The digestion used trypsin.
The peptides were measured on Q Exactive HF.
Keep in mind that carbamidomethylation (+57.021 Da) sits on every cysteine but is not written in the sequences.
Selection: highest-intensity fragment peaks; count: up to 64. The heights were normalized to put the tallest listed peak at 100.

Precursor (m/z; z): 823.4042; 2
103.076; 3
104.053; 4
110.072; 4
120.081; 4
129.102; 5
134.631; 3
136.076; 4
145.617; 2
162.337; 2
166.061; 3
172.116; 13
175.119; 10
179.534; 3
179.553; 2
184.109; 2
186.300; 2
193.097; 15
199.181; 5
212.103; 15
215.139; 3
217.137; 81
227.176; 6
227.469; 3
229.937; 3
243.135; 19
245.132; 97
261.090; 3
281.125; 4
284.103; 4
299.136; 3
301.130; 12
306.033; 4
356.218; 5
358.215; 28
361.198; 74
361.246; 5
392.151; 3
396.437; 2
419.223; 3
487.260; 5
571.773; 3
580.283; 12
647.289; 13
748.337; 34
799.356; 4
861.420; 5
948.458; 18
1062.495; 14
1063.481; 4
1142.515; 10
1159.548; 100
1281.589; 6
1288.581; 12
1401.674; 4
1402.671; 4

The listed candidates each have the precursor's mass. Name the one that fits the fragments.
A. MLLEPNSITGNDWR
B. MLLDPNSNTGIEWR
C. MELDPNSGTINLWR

A. Per candidate, the matched b and y ions number 14 for A, 6 for B and 3 for C.

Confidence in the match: confident, 99%
Ion assignments: 1159.55 is y10; 245.13 is b2; 217.14 is a2; 361.20 is y2; 748.34 is y6; 358.22 is b3; 243.14 is internal LE; 948.46 is y8; 212.10 is internal PN; 1062.50 is y9; 647.29 is y5; 580.28 is y10++; 1288.58 is y11; 175.12 is y1; 1142.52 is y10-NH3; 227.18 is internal LL; 356.22 is internal LLE; 861.42 is y7; 199.18 is internal LL-CO; 487.26 is b4; 1402.67 is y12 isotope; 281.13 is internal PNS-H2O; 1401.67 is y12; 104.05 is immonium M; 299.14 is internal PNS; 215.14 is internal IT; 184.11 is internal PN-CO